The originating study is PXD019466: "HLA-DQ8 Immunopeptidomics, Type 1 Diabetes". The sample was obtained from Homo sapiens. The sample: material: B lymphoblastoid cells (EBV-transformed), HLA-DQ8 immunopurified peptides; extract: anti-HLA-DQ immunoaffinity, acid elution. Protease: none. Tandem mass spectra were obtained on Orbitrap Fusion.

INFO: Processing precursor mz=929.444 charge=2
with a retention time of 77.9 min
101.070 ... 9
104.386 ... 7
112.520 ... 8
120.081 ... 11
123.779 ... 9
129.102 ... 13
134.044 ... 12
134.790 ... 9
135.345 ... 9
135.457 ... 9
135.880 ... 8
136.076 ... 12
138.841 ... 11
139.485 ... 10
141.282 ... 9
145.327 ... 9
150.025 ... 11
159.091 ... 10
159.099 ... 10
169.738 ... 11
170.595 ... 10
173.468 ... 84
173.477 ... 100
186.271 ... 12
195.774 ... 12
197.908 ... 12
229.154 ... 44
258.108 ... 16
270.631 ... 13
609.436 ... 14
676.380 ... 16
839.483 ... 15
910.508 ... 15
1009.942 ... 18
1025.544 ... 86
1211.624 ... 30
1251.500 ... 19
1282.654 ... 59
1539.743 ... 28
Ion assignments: y1 +D = 134.04; b7 = 839.48; b8 +A = 910.51; b9 +D = 1025.54; b10 +W = 1211.62; b11 +A = 1282.65; b13 +QE = 1539.74; immonium Q = 101.07; immonium F = 120.08; immonium W = 159.09
ID: VPRLPEFADWAQEQGD - 90%
Calculated monoisotopic mass: 1856.8693 Da
Share of listed intensity explained: 34%
Bond coverage: 7 of 15
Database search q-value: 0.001
Taxon: Homo sapiens
Observed mass: 1856.873 Da
Residues the ladder does not order: V1-F7, Q12-E13, Q14-G15